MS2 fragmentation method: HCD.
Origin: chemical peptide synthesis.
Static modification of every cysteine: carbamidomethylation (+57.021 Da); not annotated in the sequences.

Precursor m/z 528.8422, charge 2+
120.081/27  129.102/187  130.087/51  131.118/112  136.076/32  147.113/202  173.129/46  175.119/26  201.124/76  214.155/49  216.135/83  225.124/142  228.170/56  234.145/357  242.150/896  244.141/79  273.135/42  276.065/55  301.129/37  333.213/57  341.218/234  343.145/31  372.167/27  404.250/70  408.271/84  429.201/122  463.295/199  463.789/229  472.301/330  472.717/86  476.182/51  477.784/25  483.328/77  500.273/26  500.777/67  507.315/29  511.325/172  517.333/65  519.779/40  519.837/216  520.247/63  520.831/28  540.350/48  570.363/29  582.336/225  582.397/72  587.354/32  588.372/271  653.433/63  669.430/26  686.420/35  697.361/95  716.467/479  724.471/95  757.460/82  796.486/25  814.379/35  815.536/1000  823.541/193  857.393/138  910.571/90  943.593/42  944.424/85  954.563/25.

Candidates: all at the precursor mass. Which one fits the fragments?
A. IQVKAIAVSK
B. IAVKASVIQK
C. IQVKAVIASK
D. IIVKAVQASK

The answer is A, IQVKAIAVSK. Matched b and y fragment ions: 18 for A, 7 for B, 14 for C and 6 for D.

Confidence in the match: 0.99
Peak assignments:
ion	m/z
y8+	815.536
b2+	242.150
y7+	716.467
y2+	234.145
y9++	472.301
y6+	588.372
b3+	341.218
y9-NH3++	463.789
p-H2O++	519.837
y1+	147.113
y9-H2O++	463.295
b8+	823.541
y1-H2O+	129.102
b2-NH3+	225.124
b7+	724.471
b9+	910.571
y8++	408.271
y2-H2O+	216.135
y4+	404.250
y5+	517.333
b6+	653.433
y3+	333.213
internal-VK	228.170
y1-NH3+	130.087
a2+	214.155
b5+	540.350
y9+	943.593
y6-H2O+	570.363